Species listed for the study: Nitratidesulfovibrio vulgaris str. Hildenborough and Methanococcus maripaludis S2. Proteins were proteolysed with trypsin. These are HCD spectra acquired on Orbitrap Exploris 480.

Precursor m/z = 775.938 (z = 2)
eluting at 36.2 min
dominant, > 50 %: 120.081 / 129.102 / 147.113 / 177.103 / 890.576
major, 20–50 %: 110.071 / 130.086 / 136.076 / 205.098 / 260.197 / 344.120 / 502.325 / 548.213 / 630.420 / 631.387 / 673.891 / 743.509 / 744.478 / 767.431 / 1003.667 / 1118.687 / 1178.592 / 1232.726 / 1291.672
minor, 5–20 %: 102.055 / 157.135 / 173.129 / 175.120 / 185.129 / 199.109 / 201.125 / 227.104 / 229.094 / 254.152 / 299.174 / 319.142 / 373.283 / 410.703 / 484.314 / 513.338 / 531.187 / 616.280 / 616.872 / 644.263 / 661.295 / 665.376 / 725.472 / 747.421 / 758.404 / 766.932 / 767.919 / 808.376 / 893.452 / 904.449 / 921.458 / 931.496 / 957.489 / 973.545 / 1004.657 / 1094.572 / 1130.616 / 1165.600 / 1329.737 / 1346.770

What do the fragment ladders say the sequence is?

From precursor m/z 775.938 and charge 2+, the neutral mass comes to 1549.861 Da.

y series, C-terminal residue first, counted from water plus a proton (19.018):
y1 147.113: +128.095 = K
y2 260.197: +113.084 = L/I
y3 373.283: +113.086 = L/I
y4 502.325: +129.042 = E
y5 630.420: +128.095 = K
y6 743.509: +113.089 = L/I
y7 890.576: +147.067 = F
y8 1003.667: +113.091 = L/I
y9 1118.687: +115.020 = D
y10 1232.726: +114.039 = N
y11 1346.770: +114.044 = N
The whole peptide (MH+) lies 204.10 above the last y ion, matching possibly F + G (order not shown)

b ions read from the N-terminal end; the starting point is a proton (1.007):
b2 205.098: +204.091 = possibly F + G (order not shown)
b3 319.142: +114.044 = N
b5 548.213: +229.071 = possibly D + N (order not shown)
b6 661.295: +113.082 = L/I
b7 808.376: +147.081 = F
b8 921.458: +113.082 = L/I
b10 1178.592: +257.134 = possibly A + W, or E + K, or R + T (order not shown)
b11 1291.672: +113.080 = L/I
Gap from the last b ion to MH+ - H2O: 241.19 = possibly K + L/I (order not shown)

What the steps support is {204.091}NNDLFLKELLK; they leave the rest open. Leu and Ile weigh the same, so both are written L.

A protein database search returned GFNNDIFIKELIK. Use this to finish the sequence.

GF accounts for the 204.091 gap (calc. 204.090).
Its calculated mass is 1549.850 Da, and the precursor gives 1549.861.

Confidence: high, 99%
Fragment assignments:
immonium E 102.055
immonium F 120.081
y1-18 129.102
y1-17 130.086
y1 147.113
a2 177.103
b2 205.098
int(NN) 229.094
y2 260.197
b3 319.142
int(NND) 344.120
y3 373.283
y4-18 484.314
y4 502.325
b5-17 531.187
b5 548.213
y10(2+) 616.872
y5 630.420
b6-17 644.263
b6 661.295
y11-17(2+) 665.376
y11(2+) 673.891
y6 743.509
y12(2+) 747.421
precursor-18(2+) 766.932
precursor-17(2+) 767.431
b7 808.376
y7 890.576
a8 893.452
b8 921.458
y8 1003.667
y9 1118.687
b10 1178.592
y10 1232.726
b11 1291.672
y11-17 1329.737
y11 1346.770